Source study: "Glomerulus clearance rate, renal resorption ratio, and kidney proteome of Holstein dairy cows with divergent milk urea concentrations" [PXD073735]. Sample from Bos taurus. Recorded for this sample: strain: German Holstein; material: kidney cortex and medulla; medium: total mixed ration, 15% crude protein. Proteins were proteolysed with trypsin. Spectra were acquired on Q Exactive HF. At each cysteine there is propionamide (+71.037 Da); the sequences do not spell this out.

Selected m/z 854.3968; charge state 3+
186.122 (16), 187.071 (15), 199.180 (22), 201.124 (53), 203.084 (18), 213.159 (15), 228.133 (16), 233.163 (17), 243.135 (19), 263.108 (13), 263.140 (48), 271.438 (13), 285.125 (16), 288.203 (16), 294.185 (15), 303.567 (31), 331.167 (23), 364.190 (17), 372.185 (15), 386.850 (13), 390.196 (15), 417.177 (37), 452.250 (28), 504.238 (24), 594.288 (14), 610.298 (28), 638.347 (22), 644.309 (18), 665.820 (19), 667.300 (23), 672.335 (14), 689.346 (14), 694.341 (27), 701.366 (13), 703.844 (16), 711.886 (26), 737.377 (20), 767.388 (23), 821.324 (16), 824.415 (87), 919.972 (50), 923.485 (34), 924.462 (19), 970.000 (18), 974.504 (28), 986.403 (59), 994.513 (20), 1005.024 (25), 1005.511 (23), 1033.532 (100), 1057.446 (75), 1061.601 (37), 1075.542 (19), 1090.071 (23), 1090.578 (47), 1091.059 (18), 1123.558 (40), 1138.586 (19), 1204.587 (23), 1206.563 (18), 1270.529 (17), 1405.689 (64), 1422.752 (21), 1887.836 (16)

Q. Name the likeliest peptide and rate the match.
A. TVYLVHNFTESGGVAMGMYNQDK, probability 99%

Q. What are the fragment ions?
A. b2 (201.12) | int GVA (228.13) | b3 (364.19) | y3-H2O (372.19) | y3 (390.20) | y4 (504.24) | b10-NH3²⁺ (594.29) | b12-H2O²⁺ (665.82) | y5 (667.30) | b13-H2O²⁺ (694.34) | b8 (974.50) | y8 (986.40) | y9 (1057.45) | b9 (1075.54) | b10 (1204.59) | y12 (1270.53) | b13 (1405.69)
Probably co-isolated: SGTHNIKPLLPYTPGFDVAGIIEAVGESVSAFK (4+, m/z 854.45): y4 (452.25) | y6 (638.35) | y7 (767.39) | y8 (824.42) | y9 (923.49) | y10 (994.51) | b10 (1061.60) | y11 (1123.56)